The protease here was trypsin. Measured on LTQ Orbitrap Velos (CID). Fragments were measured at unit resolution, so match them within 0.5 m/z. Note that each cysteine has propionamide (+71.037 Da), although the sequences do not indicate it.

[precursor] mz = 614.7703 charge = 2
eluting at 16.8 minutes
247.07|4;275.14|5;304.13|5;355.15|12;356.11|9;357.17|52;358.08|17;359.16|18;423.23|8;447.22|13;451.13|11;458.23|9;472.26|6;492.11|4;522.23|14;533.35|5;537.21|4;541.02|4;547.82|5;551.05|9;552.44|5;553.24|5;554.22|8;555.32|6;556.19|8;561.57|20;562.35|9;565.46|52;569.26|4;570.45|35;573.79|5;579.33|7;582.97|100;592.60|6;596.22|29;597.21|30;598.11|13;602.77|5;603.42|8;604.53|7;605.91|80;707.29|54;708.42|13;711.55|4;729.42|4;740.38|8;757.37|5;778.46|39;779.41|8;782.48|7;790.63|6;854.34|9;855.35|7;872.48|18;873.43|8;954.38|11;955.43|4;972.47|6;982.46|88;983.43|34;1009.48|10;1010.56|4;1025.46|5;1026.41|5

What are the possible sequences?
VM[Oxidation]GM[Oxidation]APYGDAGK
How sure: almost certain

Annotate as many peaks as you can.
247.07: b2+, 275.14: y3+, 304.13: b3+, 423.23: a4+, 447.22: y5+, 451.13: b4+, 522.23: b5+, 565.46: y11++, 605.91: precursor-H2O++, 707.29: y7+, 708.42: y7+ M+1, 778.46: y8+, 779.41: y8+ M+1, 782.48: b7+, 954.38: b9+, 955.43: b9+ M+1, 982.46: y10+, 983.43: y10+ M+1, 1025.46: b10+

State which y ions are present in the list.
y3, y5, y7, y8, y10 and y11.